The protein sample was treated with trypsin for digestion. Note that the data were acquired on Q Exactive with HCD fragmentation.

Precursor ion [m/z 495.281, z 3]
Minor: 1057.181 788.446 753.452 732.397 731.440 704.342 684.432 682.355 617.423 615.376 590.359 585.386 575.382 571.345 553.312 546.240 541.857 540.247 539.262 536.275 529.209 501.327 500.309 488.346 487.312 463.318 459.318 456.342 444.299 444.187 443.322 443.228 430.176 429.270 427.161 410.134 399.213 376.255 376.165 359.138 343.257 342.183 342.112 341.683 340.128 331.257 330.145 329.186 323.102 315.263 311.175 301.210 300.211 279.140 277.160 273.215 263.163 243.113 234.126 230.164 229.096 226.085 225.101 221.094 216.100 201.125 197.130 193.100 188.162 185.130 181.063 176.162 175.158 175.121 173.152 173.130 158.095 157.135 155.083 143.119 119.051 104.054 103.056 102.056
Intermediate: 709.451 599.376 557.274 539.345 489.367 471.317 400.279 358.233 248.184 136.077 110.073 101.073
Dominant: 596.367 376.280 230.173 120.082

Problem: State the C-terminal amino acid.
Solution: That is lysine (K).

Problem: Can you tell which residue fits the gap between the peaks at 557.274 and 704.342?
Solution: It works out to 147.068, which fits phenylalanine (F) (residue mass 147.068).

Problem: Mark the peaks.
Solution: 101.073 -> Q immonium; 120.082 -> F immonium; 136.077 -> Y immonium; 157.135 -> int AL-CO; 173.130 -> a_2; 185.130 -> int AL; 193.100 -> int GY-CO; 201.125 -> b_2; 216.100 -> int SQ; 221.094 -> int GY; 229.096 -> int NN; 230.173 -> intact tag; 243.113 -> int QN; 311.175 -> b_3-H2O; 329.186 -> b_3; 330.145 -> int SQN; 376.165 -> int NNF; 376.280 -> y_1; 443.228 -> b_4; 444.187 -> int SQNN; 539.262 -> b_5-H2O; 539.345 -> y_2; 540.247 -> b_5-NH3; 557.274 -> b_5; 596.367 -> y_3; 704.342 -> b_6; 709.451 -> y_4

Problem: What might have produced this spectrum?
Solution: LSQNNFALGYK[+229.1629]
Confidence in the match: near certain
Runners-up: -

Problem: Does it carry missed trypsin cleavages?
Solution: The peptide contains none.

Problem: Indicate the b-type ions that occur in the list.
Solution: b2, b3, b4, b5 and b6.